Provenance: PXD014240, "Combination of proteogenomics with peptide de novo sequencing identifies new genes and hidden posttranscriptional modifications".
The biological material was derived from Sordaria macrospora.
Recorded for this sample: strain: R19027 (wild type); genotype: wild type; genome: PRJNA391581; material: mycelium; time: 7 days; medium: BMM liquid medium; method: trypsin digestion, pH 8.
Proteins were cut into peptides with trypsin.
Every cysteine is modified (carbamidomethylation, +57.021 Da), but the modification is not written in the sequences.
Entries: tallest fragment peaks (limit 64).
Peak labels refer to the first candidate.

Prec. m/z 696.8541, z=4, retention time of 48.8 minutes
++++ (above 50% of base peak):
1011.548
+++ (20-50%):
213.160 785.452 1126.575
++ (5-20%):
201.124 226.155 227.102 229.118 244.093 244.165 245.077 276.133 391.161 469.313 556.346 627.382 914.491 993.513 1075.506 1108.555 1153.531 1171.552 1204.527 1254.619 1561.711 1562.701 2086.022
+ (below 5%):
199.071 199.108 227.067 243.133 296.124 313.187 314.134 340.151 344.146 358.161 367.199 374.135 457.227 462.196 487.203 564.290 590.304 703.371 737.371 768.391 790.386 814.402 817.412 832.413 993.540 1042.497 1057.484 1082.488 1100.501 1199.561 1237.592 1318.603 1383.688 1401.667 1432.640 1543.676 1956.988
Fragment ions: [(244.17, "y2 +PK"), (469.31, "y4 +PK"), (556.35, "y5 +S"), (627.38, "y6 +A"), (785.45, "y8 +SA"), (914.49, "y9 +E"), (1011.55, "y10 +P"), (1126.58, "y11 +D"), (1254.62, "y12 +Q"), (1956.99, "y18"), (2086.02, "y19 +E"), (213.16, "b2 +LV"), (457.23, "b4 +ED"), (1199.56, "b10"), (1383.69, "b12 +LA"), (226.16, "y2-18"), (993.54, "y10-18"), (1108.56, "y11-18"), (1237.59, "y12-17"), (199.11, "PE-28 internal"), (201.12, "VE-28 internal"), (227.07, "ED-18 internal"), (227.10, "PE internal"), (229.12, "VE internal"), (243.13, "LE internal"), (244.09, "EN internal"), (245.08, "ED internal"), (276.13, "FQ internal"), (296.12, "PES-18 internal"), (313.19, "SPK internal"), (314.13, "PES internal"), (340.15, "EDL-18 internal"), (344.15, "VED internal"), (358.16, "EDL internal"), (391.16, "FQD internal"), (462.20, "AFQD internal"), (487.20, "EDLE internal")]
Peptide: LVEDLEEENKLAFQDPESAASPKPK [near certain]
PTMs: none
Formula: C122H194N30O44
Mass error: +0.3 ppm
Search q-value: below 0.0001
Species: Sordaria macrospora
Neutral mass: 2783.387 Da